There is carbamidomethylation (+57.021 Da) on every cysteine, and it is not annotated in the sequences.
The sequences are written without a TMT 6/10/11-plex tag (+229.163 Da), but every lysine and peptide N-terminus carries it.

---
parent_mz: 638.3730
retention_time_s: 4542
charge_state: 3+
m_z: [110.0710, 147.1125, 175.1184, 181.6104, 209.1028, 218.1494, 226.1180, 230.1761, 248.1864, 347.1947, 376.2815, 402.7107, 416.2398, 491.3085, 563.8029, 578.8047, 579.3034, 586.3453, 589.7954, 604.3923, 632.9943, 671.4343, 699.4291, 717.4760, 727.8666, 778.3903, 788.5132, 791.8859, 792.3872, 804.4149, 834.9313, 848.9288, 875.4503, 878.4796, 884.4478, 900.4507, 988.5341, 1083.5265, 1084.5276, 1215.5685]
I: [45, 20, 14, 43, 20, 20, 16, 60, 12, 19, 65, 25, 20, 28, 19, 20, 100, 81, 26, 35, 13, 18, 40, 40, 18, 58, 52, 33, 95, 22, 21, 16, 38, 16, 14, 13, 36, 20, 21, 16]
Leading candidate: YADPQALHALLDK
Conf.: very high
Calculated monoisotopic mass: 1912.0824 Da | Error: +7.7 ppm | Bond coverage: 9 of 12 | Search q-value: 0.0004 | Source protein: Uroporphyrinogen decarboxylase (hemE, Q8X6X5) | Species: Escherichia coli | Measured neutral mass: 1912.097 Da | Stretches of unproven order: Y1-D3, P4-Q5
Interpreted peaks: 110.0710 (imm H); 376.2815 (y_1); 491.3085 (y_2); 579.3034 (b_3); 604.3923 (y_3); 717.4760 (y_4); 788.5132 (y_5); 804.4149 (b_5); 875.4503 (b_6); 988.5341 (b_7)

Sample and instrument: This one is from Escherichia coli. Recorded for this sample: strain: DH5-alpha; material: cell lysate digest; medium: LB broth. Digestion: trypsin. Recorded with HCD fragmentation (instrument: Orbitrap Fusion).